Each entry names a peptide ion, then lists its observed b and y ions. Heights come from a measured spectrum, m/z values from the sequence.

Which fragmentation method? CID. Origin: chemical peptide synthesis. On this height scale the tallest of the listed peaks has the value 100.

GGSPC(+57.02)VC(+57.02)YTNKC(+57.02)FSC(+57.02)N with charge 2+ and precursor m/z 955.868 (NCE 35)
1778.675 <1> [b15]
1618.645 <9> [b14]
1612.601 <1> [y12]
1531.613 <35> [b13]
1452.570 <10> [y11]
1384.544 <9> [b12]
1353.502 <27> [y10]
1224.514 <11> [b11]
1193.471 <14> [y9]
1096.419 <2> [b10]
1030.408 <25> [y8]
982.376 <5> [b9]
929.360 <36> [y7]
927.357 <16> [y15^2]
898.847 <10> [y14^2]
889.841 <24> [b15^2]
881.328 <48> [b8]
855.331 <100> [y13^2]
815.317 <15> [y6]
809.826 <14> [b14^2]
766.310 <12> [b13^2]
718.265 <12> [b7]
687.223 <15> [y5]
677.255 <3> [y10^2]
597.239 <4> [y9^2]
558.234 <4> [b6]
527.192 <7> [y4]
515.708 <1> [y8^2]
459.166 <4> [b5]
380.123 <10> [y3]
299.135 <1> [b4]
293.091 <5> [y2]

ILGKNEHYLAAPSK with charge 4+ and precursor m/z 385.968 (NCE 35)
955.500 <1> [b8]
749.419 <1> [y7]
655.377 <1> [b6]
629.333 <1> [y11^2]
605.833 <22> [b11^2]
586.356 <1> [y6]
570.314 <66> [b10^2]
565.285 <2> [y10^2]
534.795 <8> [b9^2]
526.335 <1> [b5]
508.264 <3> [y9^2]
478.253 <7> [b8^2]
476.593 <85> [y13^3]
473.272 <11> [y5]
465.586 <1> [b13^3]
443.743 <2> [y8^2]
438.898 <100> [y12^3]
412.292 <1> [b4]
404.224 <10> [b11^3]
402.235 <6> [y4]
396.722 <3> [b7^2]
380.545 <1> [b10^3]
377.193 <24> [y10^3]
375.213 <8> [y7^2]
356.866 <14> [b9^3]
339.178 <1> [y9^3]
331.198 <37> [y3]
293.682 <1> [y6^2]
284.197 <1> [b3]
264.817 <1> [b7^3]
237.140 <3> [y5^2]
234.145 <2> [y2]
227.175 <9> [b2]
206.650 <1> [b4^2]
201.621 <2> [y4^2]
166.102 <11> [y3^2]
147.113 <1> [y1]
117.576 <1> [y2^2]

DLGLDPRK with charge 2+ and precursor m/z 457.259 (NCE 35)
798.483 <1> [y7]
767.405 <3> [b7]
685.399 <25> [y6]
628.378 <4> [y5]
611.304 <1> [b6]
515.294 <12> [y4]
514.251 <9> [b5]
400.267 <100> [y3]
399.745 <100> [y7^2]
384.206 <1> [b7^2]
343.203 <34> [y6^2]
314.692 <1> [y5^2]
303.214 <1> [y2]
286.140 <14> [b3]
258.150 <1> [y4^2]
229.118 <8> [b2]
147.113 <2> [y1]

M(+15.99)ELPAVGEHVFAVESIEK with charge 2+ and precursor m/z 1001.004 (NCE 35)
1854.894 <5> [b17]
1853.964 <6> [y17]
1724.922 <1> [y16]
1612.768 <43> [b15]
1611.838 <71> [y15]
1525.736 <9> [b14]
1514.785 <4> [y14]
1443.748 <24> [y13]
1396.693 <10> [b13]
1344.679 <85> [y12]
1297.625 <19> [b12]
1287.658 <17> [y11]
1226.587 <22> [b11]
1158.615 <25> [y10]
1079.519 <30> [b10]
1021.556 <20> [y9]
980.451 <36> [b9]
927.486 <24> [y17^2]
922.488 <56> [y8]
863.429 <97> [b16^2]
862.965 <97> [y16^2]
843.392 <22> [b8]
806.887 <100> [b15^2]
806.422 <100> [y15^2]
775.420 <20> [y7]
763.371 <12> [b14^2]
722.378 <16> [y13^2]
714.349 <20> [b7]
704.383 <18> [y6]
657.328 <18> [b6]
649.316 <5> [b12^2]
644.333 <6> [y11^2]
613.797 <11> [b11^2]
605.314 <18> [y5]
558.259 <4> [b5]
540.263 <8> [b10^2]
511.282 <7> [y9^2]
487.222 <11> [b4]
476.271 <14> [y4]
390.169 <34> [b3]
389.239 <3> [y3]

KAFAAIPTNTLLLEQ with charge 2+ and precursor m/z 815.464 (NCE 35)
1483.852 <9> [b14]
1430.789 <1> [y13]
1354.809 <23> [b13]
1283.721 <2> [y12]
1241.725 <18> [b12]
1212.683 <1> [y11]
1141.646 <7> [y10]
1128.641 <9> [b11]
1028.562 <94> [y9]
1015.557 <3> [b10]
931.509 <1> [y8]
914.509 <3> [b9]
830.462 <1> [y7]
800.466 <3> [b8]
742.430 <33> [b14^2]
716.419 <2> [y6]
699.419 <1> [b7]
677.908 <6> [b13^2]
621.366 <5> [b12^2]
615.371 <2> [y5]
602.366 <100> [b6]
564.824 <1> [b11^2]
508.282 <1> [b10^2]
502.287 <4> [y4]
489.282 <9> [b5]
457.758 <1> [b9^2]
418.245 <2> [b4]
389.203 <4> [y3]
350.213 <1> [b7^2]
347.208 <1> [b3]
276.119 <3> [y2]

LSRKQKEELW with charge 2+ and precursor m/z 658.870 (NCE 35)
1116.616 <1> [y8]
1112.642 <3> [b9]
999.558 <8> [b8]
960.515 <2> [y7]
870.516 <11> [b7]
832.420 <1> [y6]
741.473 <10> [b6]
704.361 <2> [y5]
613.378 <11> [b5]
602.328 <3> [y9^2]
576.266 <2> [y4]
556.825 <100> [b9^2]
500.283 <10> [b8^2]
485.319 <8> [b4]
480.761 <1> [y7^2]
447.224 <1> [y3]
371.240 <2> [b6^2]
357.224 <6> [b3]
318.181 <5> [y2]
307.193 <2> [b5^2]
205.097 <4> [y1]
201.123 <1> [b2]

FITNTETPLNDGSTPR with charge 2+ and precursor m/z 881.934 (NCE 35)
1502.708 <5> [y14]
1491.696 <6> [b14]
1401.661 <4> [y13]
1390.649 <4> [b13]
1303.616 <1> [b12]
1287.618 <9> [y12]
1246.595 <5> [b11]
1186.570 <20> [y11]
1131.568 <3> [b10]
1057.527 <47> [y10]
1017.525 <3> [b9]
956.480 <100> [y9]
904.441 <1> [b8]
859.427 <3> [y8]
808.400 <3> [y15^2]
807.388 <15> [b7]
751.858 <16> [y14^2]
746.343 <10> [y7]
706.341 <9> [b6]
701.334 <2> [y13^2]
644.312 <1> [y12^2]
632.300 <7> [y6]
577.298 <5> [b5]
529.267 <2> [y10^2]
517.273 <10> [y5]
478.743 <1> [y9^2]
476.250 <2> [b4]
460.251 <2> [y4]
430.217 <1> [y8^2]
373.219 <4> [y3]
362.207 <2> [b3]
272.172 <4> [y2]
261.160 <1> [b2]

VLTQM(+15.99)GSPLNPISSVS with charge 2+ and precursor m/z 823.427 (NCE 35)
1441.736 <3> [b14]
1433.694 <1> [y14]
1354.703 <7> [b13]
1332.646 <4> [y13]
1267.672 <17> [b12]
1204.588 <7> [y12]
1154.587 <1> [b11]
1057.552 <66> [y11]
1057.535 <66> [b10]
1000.531 <2> [y10]
943.492 <44> [b9]
913.499 <78> [y9]
830.408 <1> [b8]
816.446 <1> [y8]
733.355 <55> [b7]
703.362 <100> [y7]
646.323 <2> [b6]
589.319 <39> [y6]
589.301 <39> [b5]
492.266 <1> [y5]
442.266 <2> [b4]
379.182 <4> [y4]
314.207 <2> [b3]
292.150 <1> [y3]